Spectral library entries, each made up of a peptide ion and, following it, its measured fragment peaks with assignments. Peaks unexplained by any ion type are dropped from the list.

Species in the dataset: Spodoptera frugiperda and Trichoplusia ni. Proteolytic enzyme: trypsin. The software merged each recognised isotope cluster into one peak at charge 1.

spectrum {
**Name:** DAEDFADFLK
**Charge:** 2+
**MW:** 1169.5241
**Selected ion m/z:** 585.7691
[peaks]
984.469|83 [y8]
966.459|38 [y8-H2O]
855.424|168 [y7]
740.398|146 [y6]
593.331|177 [y5]
578.213|43 [b5]
560.199|78 [b5-H2O]
522.294|137 [y4]
481.209|30 [int(FADF)]
449.167|114 [int(DFAD)]
447.224|21 [int(ADFL)]
431.143|33 [b4]
407.266|183 [y3]
392.144|26 [int(EDF)]
376.187|20 [int(DFL)]
374.135|60 [int(EDF-H2O)]
334.140|257 [int(DFA)]
316.113|52 [b3]
298.102|34 [b3-H2O]
263.103|147 [int(DF)]
261.161|29 [int(FL)]
260.197|158 [y2]
245.076|67 [int(ED)]
242.187|24 [y2-H2O]
235.108|95 [int(DF-CO)]
233.165|45 [int(FL-CO)]
227.066|54 [int(ED-H2O)]
219.112|25 [int(FA)]
201.087|39 [int(AE)]
187.072|448 [b2]
173.092|54 [int(AE-CO)]
169.061|32 [b2-H2O]
159.077|1000 [a2]
147.113|262 [y1]
130.086|108 [y1-NH3]
129.103|140 [y1-H2O]
120.081|370 [F immonium]
}
Estimated confidence: very strong

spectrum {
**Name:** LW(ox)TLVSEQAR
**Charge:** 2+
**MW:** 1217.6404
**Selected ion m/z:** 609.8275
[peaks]
1105.558|178 [y9]
903.488|1000 [y8]
802.441|509 [y7]
689.357|649 [y6]
590.287|580 [y5]
417.213|136 [b3]
399.203|198 [b3-H2O]
374.209|252 [y3]
316.167|331 [b2]
288.169|155 [a2]
175.119|535 [y1]
}
Estimated confidence: strong

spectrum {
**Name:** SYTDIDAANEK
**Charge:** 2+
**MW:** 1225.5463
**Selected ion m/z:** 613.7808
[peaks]
976.457|129 [y9]
875.411|80 [y8]
760.383|96 [y7]
647.299|162 [y6]
532.273|129 [y5]
467.178|16 [b4]
461.236|87 [y4]
449.166|19 [b4-H2O]
445.194|19 [int(TDID)]
444.210|17 [y4-NH3]
415.182|15 [int(DIDA)]
390.198|111 [y3]
373.172|55 [y3-NH3]
372.151|14 [int(DAAN)]
352.150|27 [b3]
344.145|19 [int(DID)]
300.155|15 [int(IDA)]
276.155|63 [y2]
258.145|46 [y2-H2O]
251.103|210 [b2]
244.093|25 [int(NE)]
229.118|26 [int(DI)]
223.108|1000 [a2]
217.082|68 [int(TD)]
201.123|29 [int(DI-CO)]
199.071|22 [int(TD-H2O)]
189.087|25 [int(TD-CO)]
187.071|26 [int(DA)]
147.113|51 [y1]
136.076|368 [Y immonium]
130.087|24 [y1-NH3]
129.102|43 [y1-H2O]
}
Estimated confidence: very strong

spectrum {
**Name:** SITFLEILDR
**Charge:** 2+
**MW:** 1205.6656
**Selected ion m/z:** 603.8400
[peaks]
1006.555|505 [y8]
988.546|19 [y8-H2O]
905.508|254 [y7]
758.439|424 [y6]
645.355|294 [y5]
627.341|63 [y5-H2O]
516.314|214 [y4]
499.289|17 [y4-NH3]
491.251|43 [int(TFLE)]
431.229|40 [b4-H2O]
403.231|120 [y3]
390.202|34 [int(FLE)]
386.204|52 [y3-NH3]
362.207|32 [int(ITF)]
356.217|30 [int(LEI)]
344.196|18 [int(ITF-H2O)]
302.170|105 [b3]
290.145|57 [y2]
284.160|153 [b3-H2O]
273.119|36 [y2-NH3]
249.123|142 [int(TF)]
243.133|69 [int(LE)]
231.113|18 [int(TF-H2O)]
229.117|30 [int(LD)]
221.128|286 [int(TF-CO)]
215.139|53 [int(IT)]
201.123|302 [b2]
197.128|21 [int(IT-H2O)]
187.144|19 [int(IT-CO)]
175.119|398 [y1]
173.128|1000 [a2]
158.092|30 [y1-NH3]
120.081|254 [F immonium]
}
Estimated confidence: very strong

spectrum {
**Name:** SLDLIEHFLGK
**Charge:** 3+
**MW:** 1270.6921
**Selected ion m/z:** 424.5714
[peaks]
843.472|74 [y7]
730.386|120 [y6]
712.374|11 [y6-H2O]
601.346|96 [y5]
527.261|65 [int(IEHF)]
478.781|12 [y8++]
464.287|88 [y4]
422.241|41 [y7++]
414.178|92 [int(EHF)]
398.219|14 [int(HFL)]
396.168|36 [int(EHF-H2O)]
365.699|12 [y6++]
356.693|18 [y6-H2O++]
317.218|42 [y3]
316.151|17 [b3]
301.177|40 [y5++]
285.135|65 [int(HF)]
267.108|61 [int(EH)]
257.139|16 [int(HF-CO)]
249.098|37 [int(EH-H2O)]
243.134|20 [int(IE)]
229.118|154 [int(LD)]
227.175|15 [int(LI)]
215.139|35 [int(IE-CO)]
204.134|127 [y2]
201.123|532 [b2]
199.180|72 [int(LI-CO)]
186.124|31 [y2-H2O]
183.114|56 [b2-H2O]
173.128|1000 [a2]
147.113|108 [y1]
130.086|80 [y1-NH3]
129.102|147 [y1-H2O]
120.081|99 [F immonium]
110.072|118 [H immonium]
}
Estimated confidence: very strong

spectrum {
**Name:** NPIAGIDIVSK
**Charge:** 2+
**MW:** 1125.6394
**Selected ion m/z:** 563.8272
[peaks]
915.556|365 [y9]
802.467|966 [y8]
731.430|730 [y7]
674.410|161 [y6]
561.325|299 [y5]
446.297|282 [y4]
399.225|221 [int(GIDI)]
379.198|136 [b4-NH3]
357.177|474 [int(AGID)]
333.213|509 [y3]
325.187|588 [b3]
308.161|1000 [b3-NH3]
307.176|279 [b3-H2O]
286.140|329 [int(GID)]
234.145|793 [y2]
229.118|145 [int(ID)]
216.134|176 [y2-H2O]
212.103|358 [b2]
211.144|206 [int(PI)]
201.123|167 [int(ID-CO)]
195.076|315 [b2-NH3]
185.128|131 [int(IA)]
184.108|276 [a2]
183.149|623 [int(PI-CO)]
171.113|269 [int(GI)]
157.134|222 [int(IA-CO)]
147.113|448 [y1]
143.118|396 [int(GI-CO)]
130.087|243 [y1-NH3]
129.102|470 [y1-H2O]
}
Estimated confidence: very strong